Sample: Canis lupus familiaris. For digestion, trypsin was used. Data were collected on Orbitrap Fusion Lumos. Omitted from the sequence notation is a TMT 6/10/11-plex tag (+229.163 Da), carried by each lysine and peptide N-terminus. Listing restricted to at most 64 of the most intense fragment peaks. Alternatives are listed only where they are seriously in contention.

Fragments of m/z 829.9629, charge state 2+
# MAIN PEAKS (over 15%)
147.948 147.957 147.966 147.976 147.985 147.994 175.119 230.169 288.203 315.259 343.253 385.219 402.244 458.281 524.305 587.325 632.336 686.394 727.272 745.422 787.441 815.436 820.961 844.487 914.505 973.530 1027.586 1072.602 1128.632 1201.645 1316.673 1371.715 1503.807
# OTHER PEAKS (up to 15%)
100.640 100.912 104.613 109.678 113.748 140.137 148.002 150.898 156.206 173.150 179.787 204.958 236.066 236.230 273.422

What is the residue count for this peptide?
Number of residues: 12.

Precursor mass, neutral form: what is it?
It is 1657.911 Da, since (m/z − 1.00728) × 2 gives that value.

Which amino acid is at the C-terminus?
Arginine (R)

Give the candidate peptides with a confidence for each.
LDEVEVLTENLR
Posterior probability: 99%
Not ruled out: none close

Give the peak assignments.
175.12: y1+ | 288.20: y2+ | 402.24: y3+ | 632.34: y5+ | 745.42: y6+ | 844.49: y7+ | 973.53: y8+ | 1072.60: y9+ | 1201.65: y10+ | 1316.67: y11+ | 343.25: b1+ | 458.28: b2+ | 587.33: b3+ | 686.39: b4+ | 815.44: b5+ | 914.51: b6+ | 1027.59: b7+ | 1128.63: b8+ | 1371.72: b10+ | 385.22: y3-NH3+ | 315.26: a1+ | 787.44: a5+ | 820.96: p-H2O++ | 230.17: tag ion

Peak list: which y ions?
y1, y2, y3, y5, y6, y7, y8, y9, y10 and y11.

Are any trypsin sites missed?
No missed sites.

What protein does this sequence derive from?
Rabenosyn, RAB effector (RBSN, A0A8I3PZW3), residues 757 to 768 (other genes whose proteins hold it: 2).

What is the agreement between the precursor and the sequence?
We calculate m/z 829.9618, so the error is +1.4 ppm.